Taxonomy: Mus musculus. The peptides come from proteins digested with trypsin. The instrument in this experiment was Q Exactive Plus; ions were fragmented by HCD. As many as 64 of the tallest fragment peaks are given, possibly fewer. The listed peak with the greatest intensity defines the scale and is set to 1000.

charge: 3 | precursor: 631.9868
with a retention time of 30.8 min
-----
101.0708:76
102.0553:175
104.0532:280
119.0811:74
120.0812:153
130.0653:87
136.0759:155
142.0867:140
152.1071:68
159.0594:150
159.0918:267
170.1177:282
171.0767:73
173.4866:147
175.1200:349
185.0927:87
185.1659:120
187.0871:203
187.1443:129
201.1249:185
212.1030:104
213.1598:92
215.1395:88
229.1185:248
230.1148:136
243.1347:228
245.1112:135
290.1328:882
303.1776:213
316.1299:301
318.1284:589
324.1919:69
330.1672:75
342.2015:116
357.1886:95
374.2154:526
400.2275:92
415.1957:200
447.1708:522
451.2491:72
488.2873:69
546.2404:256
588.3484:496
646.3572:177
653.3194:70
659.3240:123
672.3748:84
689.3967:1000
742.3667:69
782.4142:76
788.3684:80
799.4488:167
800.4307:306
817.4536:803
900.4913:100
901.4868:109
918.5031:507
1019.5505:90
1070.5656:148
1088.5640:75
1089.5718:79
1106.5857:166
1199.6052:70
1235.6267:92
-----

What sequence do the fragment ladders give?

Precursor m/z = 631.9868, charge = 3+, neutral mass = 1892.939 Da.

y ladder (C-terminus first), start = water + proton (19.018):
y1 175.1200: +156.1022 = R
y2 303.1776: +128.0576 = Q
y3 374.2154: +71.0378 = A
y ion 588.3484: +214.1330 = a gap, perhaps L/I + T
y ion 689.3967: +101.0483 = T
y ion 817.4536: +128.0569 = Q
y ion 918.5031: +101.0495 = T
y ion 1019.5505: +101.0474 = T
y ion 1106.5857: +87.0352 = S
y ion 1235.6267: +129.0410 = E
Subtracting the last y ion from MH+: 658.32 = an unassigned stretch

b series, N-terminal end first, starting from the mass of a proton (1.007):
b2 318.1284: +317.1211 = a gap, perhaps M + W
b3 447.1708: +129.0424 = E
b4 546.2404: +99.0696 = V
b5 659.3240: +113.0836 = L/I
b6 788.3684: +129.0444 = E

Putting the steps together: {317.1211}EVLESTTQT{214.1330}AQR. This is not a full sequence. Mass does not tell L from I, so L stands for either.

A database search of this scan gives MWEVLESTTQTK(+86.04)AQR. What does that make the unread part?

Gap 317.1211 -> MW (317.120)
Gap 214.1330 -> K(+86.04) (214.132)
The peptide's calculated mass is 1892.930 Da.

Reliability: 0.90
Annotated peaks:
| m/z | ion |
|---|---|
| 101.0708 | Imm-Q |
| 102.0553 | Imm-E |
| 104.0532 | Imm-M |
| 159.0918 | Imm-W |
| 175.1200 | y1 |
| 185.1659 | int VL-CO |
| 201.1249 | int EV-CO |
| 212.1030 | int TQ-H2O |
| 213.1598 | int VL |
| 215.1395 | int LE-CO |
| 229.1185 | int EV |
| 230.1148 | int TQ |
| 243.1347 | int LE |
| 290.1328 | a2 |
| 303.1776 | y2 |
| 316.1299 | int WE |
| 318.1284 | b2 |
| 324.1919 | int EVL-H2O |
| 330.1672 | int LES |
| 342.2015 | int EVL |
| 357.1886 | y3-NH3 |
| 374.2154 | y3 |
| 400.2275 | y6-H2O++ |
| 415.1957 | int WEV |
| 447.1708 | b3 |
| 546.2404 | b4 |
| 588.3484 | y4 |
| 659.3240 | b5 |
| 672.3748 | y5-NH3 |
| 689.3967 | y5 |
| 788.3684 | b6 |
| 799.4488 | y6-H2O |
| 800.4307 | y6-NH3 |
| 817.4536 | y6 |
| 900.4913 | y7-H2O |
| 901.4868 | y7-H2O 13C |
| 918.5031 | y7 |
| 1019.5505 | y8 |
| 1088.5640 | y9-H2O |
| 1089.5718 | y9-H2O 13C |
| 1106.5857 | y9 |
| 1235.6267 | y10 |